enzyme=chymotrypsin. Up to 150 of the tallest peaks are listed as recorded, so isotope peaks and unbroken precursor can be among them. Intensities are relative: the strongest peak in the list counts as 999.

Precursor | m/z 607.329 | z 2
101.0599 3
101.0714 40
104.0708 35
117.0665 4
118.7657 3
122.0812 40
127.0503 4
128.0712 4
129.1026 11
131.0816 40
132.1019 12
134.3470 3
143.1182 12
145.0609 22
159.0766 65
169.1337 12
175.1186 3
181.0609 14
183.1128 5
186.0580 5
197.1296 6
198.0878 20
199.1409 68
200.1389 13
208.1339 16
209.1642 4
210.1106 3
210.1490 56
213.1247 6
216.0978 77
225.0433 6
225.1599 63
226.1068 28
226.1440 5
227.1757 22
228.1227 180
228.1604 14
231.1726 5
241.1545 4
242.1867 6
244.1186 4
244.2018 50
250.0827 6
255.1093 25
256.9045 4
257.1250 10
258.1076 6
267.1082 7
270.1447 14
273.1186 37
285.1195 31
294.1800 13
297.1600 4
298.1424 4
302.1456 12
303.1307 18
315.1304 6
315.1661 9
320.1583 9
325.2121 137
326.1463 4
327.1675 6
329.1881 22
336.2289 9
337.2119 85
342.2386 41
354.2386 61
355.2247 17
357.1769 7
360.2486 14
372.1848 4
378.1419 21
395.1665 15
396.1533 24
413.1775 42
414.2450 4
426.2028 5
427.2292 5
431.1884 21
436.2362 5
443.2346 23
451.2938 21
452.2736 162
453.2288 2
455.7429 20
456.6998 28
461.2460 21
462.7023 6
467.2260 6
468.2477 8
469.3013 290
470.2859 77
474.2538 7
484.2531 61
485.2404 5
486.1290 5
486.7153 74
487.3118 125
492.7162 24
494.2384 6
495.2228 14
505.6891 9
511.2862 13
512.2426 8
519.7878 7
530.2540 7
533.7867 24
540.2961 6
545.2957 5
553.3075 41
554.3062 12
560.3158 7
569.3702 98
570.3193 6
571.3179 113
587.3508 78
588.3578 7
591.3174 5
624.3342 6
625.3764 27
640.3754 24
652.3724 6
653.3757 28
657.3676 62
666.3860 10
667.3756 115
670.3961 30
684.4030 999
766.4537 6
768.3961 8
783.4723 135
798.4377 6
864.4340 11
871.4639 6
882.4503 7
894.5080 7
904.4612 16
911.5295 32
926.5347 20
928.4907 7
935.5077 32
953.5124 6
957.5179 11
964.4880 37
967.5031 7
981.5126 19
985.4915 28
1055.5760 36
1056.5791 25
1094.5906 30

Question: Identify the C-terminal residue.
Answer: That is leucine or isoleucine (L/I).

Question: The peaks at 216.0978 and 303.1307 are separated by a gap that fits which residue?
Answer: Between the peaks lies a gap of 87.0329, matching serine (S), for which the residue mass is 87.0320.

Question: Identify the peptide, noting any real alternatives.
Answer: SAGSQVPPTTRL, probability 99%

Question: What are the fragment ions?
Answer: 684.4030: y6, 783.4723: y7, 667.3756: y6-17, 587.3508: y5, 216.0978: b3, 159.0766: b2, 413.1775: b5-18, 553.3075: internal PPTTR, 131.0816: a2, 101.0714: immonium Q, 273.1186: internal GSQ, 1055.5760: y10, 911.5295: y8, 285.1195: b4-18, 255.1093: internal GSQ-18, 1056.5791: y10+i, 431.1884: b5, 198.0878: b3-18, 303.1307: b4, 294.1800: internal VPP, 132.1019: y1, 554.3062: internal PPTTR+i, 315.1661: internal SQV, 512.2426: b6-18, 519.7878: y10-17^2, 530.2540: b6, 588.3578: y5+i, 894.5080: y8-17, 570.3193: y5-17, 372.1848: internal GSQV

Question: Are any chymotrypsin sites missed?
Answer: None present.